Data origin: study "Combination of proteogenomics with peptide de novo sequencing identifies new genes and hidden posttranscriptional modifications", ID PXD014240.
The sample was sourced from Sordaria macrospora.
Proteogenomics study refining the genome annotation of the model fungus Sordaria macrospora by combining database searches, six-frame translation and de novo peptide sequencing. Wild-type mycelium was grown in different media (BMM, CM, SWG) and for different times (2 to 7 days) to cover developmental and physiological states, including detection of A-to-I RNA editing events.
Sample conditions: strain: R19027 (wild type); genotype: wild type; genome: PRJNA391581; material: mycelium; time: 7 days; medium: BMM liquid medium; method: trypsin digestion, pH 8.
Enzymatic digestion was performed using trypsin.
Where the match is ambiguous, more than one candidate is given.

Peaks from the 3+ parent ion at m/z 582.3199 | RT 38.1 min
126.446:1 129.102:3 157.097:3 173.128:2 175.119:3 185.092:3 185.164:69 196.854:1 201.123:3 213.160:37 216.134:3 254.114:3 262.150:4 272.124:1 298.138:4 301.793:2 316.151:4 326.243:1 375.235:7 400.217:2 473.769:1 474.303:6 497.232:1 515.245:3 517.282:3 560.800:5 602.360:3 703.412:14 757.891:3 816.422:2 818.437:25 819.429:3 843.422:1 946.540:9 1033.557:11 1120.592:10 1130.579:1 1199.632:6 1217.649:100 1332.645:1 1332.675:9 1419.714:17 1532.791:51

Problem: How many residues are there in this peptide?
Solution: 16 amino acid residues.

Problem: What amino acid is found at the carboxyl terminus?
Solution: Arginine, i.e. R.

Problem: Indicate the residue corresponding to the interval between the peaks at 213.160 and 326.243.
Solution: The match is leucine or isoleucine (L/I): gap 113.083, residue mass 113.084.

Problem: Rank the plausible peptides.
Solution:
1) LVLSDPSSKDTQVLSR (0.99)

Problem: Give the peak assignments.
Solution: 1217.649 (y11); 185.164 (a2); 1532.791 (y14); 213.160 (b2); 818.437 (y7); 1419.714 (y13); 703.412 (y6); 1033.557 (y9); 1120.592 (y10); 946.540 (y8); 1332.675 (y12); 375.235 (y3); 1199.632 (y11-H2O); 474.303 (y4); 560.800 (y10 2+); 298.138 (LSD-H2O internal); 262.150 (y2); 316.151 (LSD internal); 602.360 (y5); 201.123 (LS internal); 757.891 (y14-H2O 2+); 517.282 (y9 2+); 515.245 (PSSKD internal); 175.119 (y1); 185.092 (PS internal); 254.114 (PSS-H2O internal); 157.097 (PS-CO internal); 216.134 (SK internal); 400.217 (PSSK internal); 173.128 (LS-CO internal); 816.422 (y15 2+); 272.124 (PSS internal); 326.243 (b3); 473.769 (y8 2+)

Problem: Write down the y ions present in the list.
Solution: y1, y2, y3, y4, y5, y6, y7, y8, y9, y10, y11, y12, y13, y14 and y15.

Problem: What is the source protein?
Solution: Exo-1,4-beta-D-glucosaminidase (SMACR_05835, A0A8S8ZJT7), residues 753 to 768.